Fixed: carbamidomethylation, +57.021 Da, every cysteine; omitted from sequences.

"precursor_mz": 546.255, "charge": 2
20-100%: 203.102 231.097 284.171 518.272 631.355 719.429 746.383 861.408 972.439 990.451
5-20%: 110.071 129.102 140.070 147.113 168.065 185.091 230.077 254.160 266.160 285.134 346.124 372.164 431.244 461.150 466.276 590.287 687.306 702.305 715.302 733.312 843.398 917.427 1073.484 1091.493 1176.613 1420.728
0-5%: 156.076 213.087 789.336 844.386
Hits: {"TEDDLSFHK": "near certain"}
Calculated mass: 1090.4931 Da; Explained intensity: 69%; Bonds covered: 8 of 8; Measured neutral mass: 1090.495 Da; Residues whose order the peaks leave open: none
Assigned peaks: 861.408 [y7], 203.102 [a2], 231.097 [b2], 284.171 [y2], 518.272 [y4], 631.355 [y5], 746.383 [y6], 972.439 [y8-H2O], 990.451 [y8], 110.071 [imm. H], 266.160 [y2-H2O], 431.244 [y3], 1091.493 [precursor], 129.102 [y1-H2O], 843.398 [y7-H2O], 147.113 [y1], 346.124 [b3], 372.164 [int. SFH], 285.134 [int. FH], 461.150 [b4], 844.386 [y7-NH3], 213.087 [b2-H2O]

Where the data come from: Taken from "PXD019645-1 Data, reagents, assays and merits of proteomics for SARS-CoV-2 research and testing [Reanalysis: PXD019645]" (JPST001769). Digestion of the proteins employed trypsin. The peptides were measured on Orbitrap Fusion Lumos.